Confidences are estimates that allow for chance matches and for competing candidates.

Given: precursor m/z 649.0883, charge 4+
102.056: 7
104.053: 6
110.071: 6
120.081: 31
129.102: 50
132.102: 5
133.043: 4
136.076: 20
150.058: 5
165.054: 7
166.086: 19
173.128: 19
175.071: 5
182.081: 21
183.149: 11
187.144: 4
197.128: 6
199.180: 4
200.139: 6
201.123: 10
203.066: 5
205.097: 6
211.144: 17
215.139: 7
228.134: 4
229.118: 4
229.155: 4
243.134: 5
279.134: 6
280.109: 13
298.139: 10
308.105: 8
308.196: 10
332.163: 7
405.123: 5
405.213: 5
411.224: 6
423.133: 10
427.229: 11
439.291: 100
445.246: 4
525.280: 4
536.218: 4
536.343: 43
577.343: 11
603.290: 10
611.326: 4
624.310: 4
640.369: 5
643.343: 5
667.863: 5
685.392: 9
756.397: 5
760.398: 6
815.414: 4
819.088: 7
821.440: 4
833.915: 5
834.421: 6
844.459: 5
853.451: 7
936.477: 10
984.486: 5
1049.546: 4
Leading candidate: DSLESGIKSDQVITAIN[Deamidated]GIKDKNF [0.90]
Mods: deamidation on N17
Elemental formula: C112H185N29O41
Mass error: -1.6 ppm
Intensity explained: 17%
Cleavages seen: 7 of 23
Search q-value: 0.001
Species: Homo sapiens
Measured neutral mass: 2592.324 Da
Ion assignments: imm. F (120.081) | y1 (166.086) | b3-H2O (298.139) | y8 (936.477) | imm. E (102.056) | y7^2 (411.224) | a2 (175.071) | b2 (203.066) | y12^2 (667.863) | y11^2 (611.326) | y9 (1049.546) | y9^2 (525.280) | y7 (821.440)

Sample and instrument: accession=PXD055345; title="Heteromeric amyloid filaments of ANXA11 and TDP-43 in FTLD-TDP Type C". The sample is from Homo sapiens. Sample details: material: prefrontal cortex, sarkosyl-insoluble filament extract; clinical group: FTLD-TDP type C; extract: sarkosyl-insoluble, chymotrypsin digest; fraction: 4. enzyme=chymotrypsin. Peptides were fragmented with HCD and the spectra were recorded on Q Exactive Plus.